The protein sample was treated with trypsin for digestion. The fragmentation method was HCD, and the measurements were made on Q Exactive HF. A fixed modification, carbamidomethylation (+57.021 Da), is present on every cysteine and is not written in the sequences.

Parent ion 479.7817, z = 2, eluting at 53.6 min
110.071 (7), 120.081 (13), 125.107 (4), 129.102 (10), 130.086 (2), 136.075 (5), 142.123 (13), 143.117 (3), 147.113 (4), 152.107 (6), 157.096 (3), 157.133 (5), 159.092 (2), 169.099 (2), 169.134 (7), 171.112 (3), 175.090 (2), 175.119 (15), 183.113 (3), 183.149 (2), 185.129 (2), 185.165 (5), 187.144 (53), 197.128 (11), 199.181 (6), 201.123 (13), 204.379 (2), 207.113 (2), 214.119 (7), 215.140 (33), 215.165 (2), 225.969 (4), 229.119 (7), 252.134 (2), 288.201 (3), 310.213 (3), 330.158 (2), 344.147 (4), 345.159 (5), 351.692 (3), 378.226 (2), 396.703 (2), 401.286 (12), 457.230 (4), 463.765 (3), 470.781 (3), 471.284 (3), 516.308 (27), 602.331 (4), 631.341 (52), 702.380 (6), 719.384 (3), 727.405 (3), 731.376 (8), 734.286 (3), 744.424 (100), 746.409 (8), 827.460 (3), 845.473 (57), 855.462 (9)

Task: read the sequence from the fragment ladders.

The neutral mass is 957.549 Da for the 2+ precursor at m/z 479.7817.

y series, read from the C-terminus, starting from water plus a proton (19.018):
y1 175.119: +156.101 = R
y2 288.201: +113.082 = L/I
y3 401.286: +113.085 = L/I
y4 516.308: +115.022 = D
y5 631.341: +115.033 = D
y6 744.424: +113.083 = L/I
y7 845.473: +101.049 = T
Final y -> MH+: 113.08 = L/I

Answer: the peptide is LTLDDIIR, with calculated mass 957.549 Da. Note that the steps do not separate L from I.

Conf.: firm, 99%
Identified fragments: 175.119 = y1; 187.144 = a2; 197.128 = b2-H2O; 201.123 = int LD-CO; 215.140 = b2; 229.119 = int LD; 288.201 = y2; 310.213 = b3-H2O; 344.147 = int LDD; 401.286 = y3; 457.230 = int LDDI; 470.781 = precursor-H2O++; 471.284 = precursor-H2O++ isotope; 516.308 = y4; 631.341 = y5; 727.405 = y6-NH3; 744.424 = y6; 827.460 = y7-H2O; 845.473 = y7